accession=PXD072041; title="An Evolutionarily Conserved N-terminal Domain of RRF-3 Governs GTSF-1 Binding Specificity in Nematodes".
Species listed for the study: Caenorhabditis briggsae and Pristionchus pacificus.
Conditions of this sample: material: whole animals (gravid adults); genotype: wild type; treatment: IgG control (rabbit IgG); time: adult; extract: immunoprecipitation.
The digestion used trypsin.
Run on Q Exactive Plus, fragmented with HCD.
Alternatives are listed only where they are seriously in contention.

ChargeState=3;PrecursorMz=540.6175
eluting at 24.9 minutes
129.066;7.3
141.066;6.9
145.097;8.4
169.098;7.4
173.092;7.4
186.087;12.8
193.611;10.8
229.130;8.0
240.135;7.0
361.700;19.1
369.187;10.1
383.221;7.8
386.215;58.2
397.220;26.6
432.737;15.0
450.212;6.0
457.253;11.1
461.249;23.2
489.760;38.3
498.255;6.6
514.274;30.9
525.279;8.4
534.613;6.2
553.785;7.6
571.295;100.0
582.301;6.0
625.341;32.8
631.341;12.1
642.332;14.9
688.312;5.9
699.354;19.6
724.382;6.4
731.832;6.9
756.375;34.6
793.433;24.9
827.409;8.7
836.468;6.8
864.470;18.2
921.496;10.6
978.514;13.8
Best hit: TAARPGAPAAGGAGGAPGGR
Certainty: very high
Mods: none
Molecular formula: C66H110N26O22
Calculated mass: 1618.8288 Da
Precursor mass error: +1.2 ppm
Matched intensity: 92%
Source protein: 40S ribosomal protein S26 (WBGene00112646, A0A8R1UEB4)
Protein positions: 105-124
Protein's organism: Pristionchus pacificus
Residues the ladder does not order: T1-A2, A3-A7, P17-R20
Annotation: 571.295: y7, 386.215: y4, 489.760: b12^2, 756.375: y10, 625.341: b7, 514.274: y6, 397.220: b9^2, 793.433: b9, 461.249: b11^2, 699.354: y9, 361.700: b8^2, 864.470: b10, 432.737: b10^2, 642.332: y8, 978.514: b12, 186.087: internal AGG, 457.253: y5, 193.611: y4^2, 921.496: b11, 369.187: y4-17, 827.409: y11, 525.279: b13^2, 145.097: a2, 229.130: y5^2, 553.785: b14^2, 173.092: b2, 169.098: internal AP, 129.066: internal GA, 240.135: internal APA, 498.255: y13^2, 724.382: y18^2, 534.613: precursor-18^3, 582.301: b15^2